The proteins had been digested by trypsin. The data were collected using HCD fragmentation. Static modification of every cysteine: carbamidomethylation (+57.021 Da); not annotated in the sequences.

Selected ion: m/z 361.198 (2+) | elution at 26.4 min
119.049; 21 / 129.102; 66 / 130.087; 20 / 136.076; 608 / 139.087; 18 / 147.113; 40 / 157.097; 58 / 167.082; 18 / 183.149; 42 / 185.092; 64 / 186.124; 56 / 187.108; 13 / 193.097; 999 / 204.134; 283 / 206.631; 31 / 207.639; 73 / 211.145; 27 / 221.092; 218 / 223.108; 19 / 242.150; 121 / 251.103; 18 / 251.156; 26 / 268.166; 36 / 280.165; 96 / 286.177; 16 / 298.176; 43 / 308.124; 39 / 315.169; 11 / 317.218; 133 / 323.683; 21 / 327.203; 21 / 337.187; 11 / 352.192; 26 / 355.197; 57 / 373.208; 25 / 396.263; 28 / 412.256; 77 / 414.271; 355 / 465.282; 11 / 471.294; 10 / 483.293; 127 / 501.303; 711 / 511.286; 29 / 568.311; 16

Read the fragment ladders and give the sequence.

Precursor: m/z 361.198; charge: 2+; neutral mass: 720.381 Da.

In the y series, reading runs from the C-terminus and begins at water plus a proton (19.018):
y1 147.113: +128.095 = K
y2 204.134: +57.021 = G
y3 317.218: +113.084 = L/I
y4 414.271: +97.053 = P
y5 501.303: +87.032 = S
From the end of the y ladder to the whole peptide (MH+): 220.09 = a gap (could be G + Y, in either order)

The b series goes from the N-terminus, and its starting value is a proton (1.007):
b2 221.092: +220.085 = a gap (could be G + Y, in either order)
b3 308.124: +87.032 = S

What the steps support is <220.085>SPLGK; they leave the rest open. L = Leu or Ile.

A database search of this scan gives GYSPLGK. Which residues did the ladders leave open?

GY accounts for the 220.085 gap (calc. 220.085).
Total: 720.381 Da calculated, 720.381 Da from the precursor.

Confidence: 98%
Explained peaks: 147.113 y1 | 204.134 y2 | 317.218 y3 | 414.271 y4 | 207.639 y4^2 | 501.303 y5 | 251.156 y5^2 | 221.092 b2 | 308.124 b3 | 129.102 y1-H2O | 130.087 y1-NH3 | 186.124 y2-H2O | 187.108 y2-NH3 | 396.263 y4-H2O | 483.293 y5-H2O | 242.150 y5-H2O^2 | 323.683 y6-H2O^2 | 193.097 a2 | 352.192 prec-H2O^2 | 157.097 int. SP-CO | 167.082 int. SP-H2O | 183.149 int. PL-CO | 185.092 int. SP | 211.145 int. PL | 223.108 int. YS-CO | 251.103 int. YS | 268.166 int. PLG | 280.165 int. SPL-H2O | 298.176 int. SPL | 355.197 int. SPLG | 136.076 immonium Y